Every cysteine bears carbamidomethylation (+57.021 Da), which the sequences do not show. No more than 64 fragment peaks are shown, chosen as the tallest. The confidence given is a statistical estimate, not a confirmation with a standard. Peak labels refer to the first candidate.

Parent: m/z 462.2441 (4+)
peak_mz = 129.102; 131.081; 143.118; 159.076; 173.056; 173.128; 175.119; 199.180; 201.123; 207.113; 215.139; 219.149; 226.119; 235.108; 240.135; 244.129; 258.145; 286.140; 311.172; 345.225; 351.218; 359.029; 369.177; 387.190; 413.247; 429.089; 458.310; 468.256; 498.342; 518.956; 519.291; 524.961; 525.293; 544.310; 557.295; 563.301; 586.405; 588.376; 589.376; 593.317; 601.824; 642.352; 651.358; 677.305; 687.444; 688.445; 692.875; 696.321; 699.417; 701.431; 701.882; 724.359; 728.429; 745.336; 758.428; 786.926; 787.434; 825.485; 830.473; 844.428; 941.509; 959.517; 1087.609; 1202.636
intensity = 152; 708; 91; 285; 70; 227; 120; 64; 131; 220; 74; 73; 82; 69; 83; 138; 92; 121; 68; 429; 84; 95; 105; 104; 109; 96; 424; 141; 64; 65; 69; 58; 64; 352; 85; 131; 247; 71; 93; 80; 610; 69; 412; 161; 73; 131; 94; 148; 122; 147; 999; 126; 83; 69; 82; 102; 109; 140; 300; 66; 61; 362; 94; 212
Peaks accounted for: [(131.081, "a2"), (159.076, "b2"), (173.056, "internal DG"), (173.128, "internal TV-CO"), (175.119, "y1"), (201.123, "internal TV"), (215.139, "internal LT"), (240.135, "internal KE-H2O"), (244.129, "internal DK"), (258.145, "internal KE"), (286.140, "internal DGL"), (345.225, "y3"), (351.218, "y6++"), (369.177, "internal KEE-H2O"), (387.190, "internal KEE"), (458.310, "y4"), (468.256, "y12+++"), (524.961, "y14+++"), (525.293, "y14+++ M+1"), (544.310, "y9++"), (563.301, "y15+++"), (586.405, "y5"), (593.317, "y10-NH3++"), (601.824, "y10++"), (642.352, "y11-H2O++"), (651.358, "y11++"), (692.875, "y12-H2O++"), (701.431, "y6"), (701.882, "y12++"), (758.428, "y13++"), (786.926, "y14++"), (787.434, "y14++ M+1"), (830.473, "y7"), (941.509, "y8-H2O"), (959.517, "y8"), (1087.609, "y9"), (1202.636, "y10")]
Ranking:
1. SADGLTVDKEEDKLGIR (99%)
Monoisotopic mass: 1844.9480 Da; Explained intensity: 75%; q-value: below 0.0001; Source protein: Short/branched chain specific acyl-CoA dehydrogenase, mitochondrial (acdh-1, H2KZG6); Taxon: Caenorhabditis elegans; Neutral mass: 1844.947 Da

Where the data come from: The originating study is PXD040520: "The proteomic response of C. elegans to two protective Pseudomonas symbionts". organism=Caenorhabditis elegans. Experimental condition: material: whole body; genotype: wild type; treatment: Escherichia coli OP50 (control); time: 12 h post L4 (young adult); medium: peptone-free medium plates. Protease for the digest: trypsin. How were the spectra acquired? On Orbitrap Fusion Lumos, using HCD.